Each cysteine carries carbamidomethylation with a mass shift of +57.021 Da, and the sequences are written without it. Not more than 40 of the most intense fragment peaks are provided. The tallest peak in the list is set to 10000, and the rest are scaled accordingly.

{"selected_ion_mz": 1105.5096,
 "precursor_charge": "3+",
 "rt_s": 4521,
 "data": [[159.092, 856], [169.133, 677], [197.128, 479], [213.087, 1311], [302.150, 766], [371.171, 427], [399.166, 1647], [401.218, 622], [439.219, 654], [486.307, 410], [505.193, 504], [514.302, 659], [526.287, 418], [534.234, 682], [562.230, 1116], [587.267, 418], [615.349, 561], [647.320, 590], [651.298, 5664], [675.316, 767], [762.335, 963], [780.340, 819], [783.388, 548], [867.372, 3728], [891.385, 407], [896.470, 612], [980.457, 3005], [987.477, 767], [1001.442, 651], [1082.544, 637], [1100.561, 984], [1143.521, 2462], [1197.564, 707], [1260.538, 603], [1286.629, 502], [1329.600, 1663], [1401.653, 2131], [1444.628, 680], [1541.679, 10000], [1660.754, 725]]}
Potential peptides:
1. GFPVLTDQELGEDMQIPDWYLSEPDYEK (almost certain, 99%)
Theoretical neutral mass: 3313.5013 Da
Precursor mass error: +1.7 ppm
Cleavages seen: 18 of 27
Observed mass: 3313.507 Da
Specificity: one end was not made by the enzyme
Assignments: 439.219 -> y3 | 651.298 -> y5 | 780.340 -> y6 | 867.372 -> y7 | 980.457 -> y8 | 1143.521 -> y9 | 1329.600 -> y10 | 1444.628 -> y11 | 1541.679 -> y12 | 302.150 -> b3 | 401.218 -> b4 | 514.302 -> b5 | 615.349 -> b6 | 987.477 -> b9 | 1100.561 -> b10 | 1286.629 -> b12 | 1401.653 -> b13 | 1660.754 -> b15 | 762.335 -> y6-H2O | 1082.544 -> b10-H2O | 486.307 -> a5 | 169.133 -> internal PV-CO | 197.128 -> internal PV | 213.087 -> internal PD | 399.166 -> internal PDW | 505.193 -> internal EPDY | 526.287 -> internal PVLTD | 562.230 -> internal PDWY | 675.316 -> internal PDWYL | 159.092 -> imm(W)

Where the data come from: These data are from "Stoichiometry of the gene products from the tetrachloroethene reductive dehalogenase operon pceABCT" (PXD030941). The protease here was trypsin. Mass spectrometer used: Orbitrap Exploris 480.